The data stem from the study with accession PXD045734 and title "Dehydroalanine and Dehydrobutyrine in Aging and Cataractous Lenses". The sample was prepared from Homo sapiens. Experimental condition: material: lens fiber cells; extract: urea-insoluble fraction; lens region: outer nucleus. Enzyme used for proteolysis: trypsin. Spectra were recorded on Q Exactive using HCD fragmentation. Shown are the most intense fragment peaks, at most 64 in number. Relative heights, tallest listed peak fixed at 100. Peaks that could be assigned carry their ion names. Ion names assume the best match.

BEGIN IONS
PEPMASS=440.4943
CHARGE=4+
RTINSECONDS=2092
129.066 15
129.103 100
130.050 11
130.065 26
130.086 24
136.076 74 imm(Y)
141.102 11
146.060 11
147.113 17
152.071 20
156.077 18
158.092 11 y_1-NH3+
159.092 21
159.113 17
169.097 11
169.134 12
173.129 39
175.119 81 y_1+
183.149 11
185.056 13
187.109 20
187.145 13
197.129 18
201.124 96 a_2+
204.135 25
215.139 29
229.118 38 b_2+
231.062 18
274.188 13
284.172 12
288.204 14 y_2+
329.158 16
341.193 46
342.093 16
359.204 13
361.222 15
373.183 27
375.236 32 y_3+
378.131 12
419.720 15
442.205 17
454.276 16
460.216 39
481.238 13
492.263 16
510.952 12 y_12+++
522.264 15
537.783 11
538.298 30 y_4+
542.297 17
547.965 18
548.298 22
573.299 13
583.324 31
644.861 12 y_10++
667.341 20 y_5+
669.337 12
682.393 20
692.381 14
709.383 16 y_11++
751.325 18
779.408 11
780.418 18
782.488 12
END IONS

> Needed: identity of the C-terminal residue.
It is arginine (R).

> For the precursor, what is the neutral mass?
Subtract 1.00728 from the m/z and multiply the result by 4: 1757.948 Da.

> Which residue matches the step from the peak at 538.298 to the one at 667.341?
Peak-to-peak difference 129.043; matches glutamate (E), residue mass 129.043.

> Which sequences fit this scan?
VELEKRHSLEYSLR, 99%

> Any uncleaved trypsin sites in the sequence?
missed=2; after K5 and R6.

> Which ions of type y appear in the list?
y1, y2, y3, y4, y5, y10, y11 and y12.

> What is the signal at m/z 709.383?
Assignment for m/z 709.383: y_11++, i.e. the last 11 residues (EKRHSLEYSLR), charge 2+.

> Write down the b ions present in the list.
b2.